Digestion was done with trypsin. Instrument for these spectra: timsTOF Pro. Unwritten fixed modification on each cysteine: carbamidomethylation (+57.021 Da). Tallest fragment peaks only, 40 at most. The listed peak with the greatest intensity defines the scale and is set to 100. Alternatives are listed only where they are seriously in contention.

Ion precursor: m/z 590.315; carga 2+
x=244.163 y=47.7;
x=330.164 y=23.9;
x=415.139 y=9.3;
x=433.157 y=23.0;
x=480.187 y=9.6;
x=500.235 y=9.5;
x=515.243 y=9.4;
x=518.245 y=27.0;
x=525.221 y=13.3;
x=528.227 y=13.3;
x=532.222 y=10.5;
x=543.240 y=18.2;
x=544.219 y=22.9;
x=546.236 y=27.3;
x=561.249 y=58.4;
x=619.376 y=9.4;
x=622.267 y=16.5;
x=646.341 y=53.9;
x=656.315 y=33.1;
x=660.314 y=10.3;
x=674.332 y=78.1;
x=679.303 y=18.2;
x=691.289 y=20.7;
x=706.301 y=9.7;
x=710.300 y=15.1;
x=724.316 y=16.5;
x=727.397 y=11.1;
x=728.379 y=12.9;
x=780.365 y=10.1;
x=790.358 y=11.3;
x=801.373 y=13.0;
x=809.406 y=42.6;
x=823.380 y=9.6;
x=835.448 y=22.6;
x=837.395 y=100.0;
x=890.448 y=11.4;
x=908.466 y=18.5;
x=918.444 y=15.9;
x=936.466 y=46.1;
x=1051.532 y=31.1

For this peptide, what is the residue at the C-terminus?
K, lysine.

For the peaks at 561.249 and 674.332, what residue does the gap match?
The gap amounts to 113.083; the matching residue is leucine or isoleucine (L/I) at residue mass 113.084.

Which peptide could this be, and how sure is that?
KSETDIYVPK [0.99]

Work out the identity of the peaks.
244.163 = y2, 330.164 = int(TDI), 433.157 = int(SETD), 543.240 = b5-H2O, 544.219 = b5-NH3, 561.249 = b5, 619.376 = y5, 646.341 = a6, 656.315 = b6-H2O, 674.332 = b6, 809.406 = a7, 835.448 = y7, 837.395 = b7, 908.466 = a8, 918.444 = b8-H2O, 936.466 = b8, 1051.532 = y9

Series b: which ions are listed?
b5, b6, b7 and b8.

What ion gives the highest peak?
m/z 837.395 is assigned as b7, that is, the first 7 residues (KSETDIY), charge 1+.